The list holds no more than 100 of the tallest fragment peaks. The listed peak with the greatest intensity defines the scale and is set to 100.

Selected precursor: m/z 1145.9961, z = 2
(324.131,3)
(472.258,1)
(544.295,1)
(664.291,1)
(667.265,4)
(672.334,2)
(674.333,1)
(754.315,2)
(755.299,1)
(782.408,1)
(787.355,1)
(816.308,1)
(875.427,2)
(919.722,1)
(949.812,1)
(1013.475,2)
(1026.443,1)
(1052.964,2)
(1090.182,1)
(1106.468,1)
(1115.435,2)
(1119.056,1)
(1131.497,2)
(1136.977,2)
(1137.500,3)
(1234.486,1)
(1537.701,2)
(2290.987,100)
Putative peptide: ADHDDLSPDSAPPWDEAPAER
Chance of being right: 90%
Mods: none
Backbone bonds with an ion: 7 of 20
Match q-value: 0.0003
Protein match: DNA polymerase III subunit gamma/tau (dnaX, A0A0H3C6E2)
Location: 2-22
Marked peaks:
mz,ion
324.131,b3
472.258,y4
667.265,b6
672.334,y6
787.355,y7
1052.964,y19(2+)
1136.977,p-H2O(2+)
1137.500,p-NH3(2+)
1537.701,y14
2290.987,p

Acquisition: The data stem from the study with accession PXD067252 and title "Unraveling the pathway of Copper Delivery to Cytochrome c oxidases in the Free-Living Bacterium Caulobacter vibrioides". Species of origin: Caulobacter vibrioides NA1000. Conditions of this sample: strain: NA1000; material: whole cells. Proteolysis was carried out with trypsin. Source instrument: timsTOF Pro.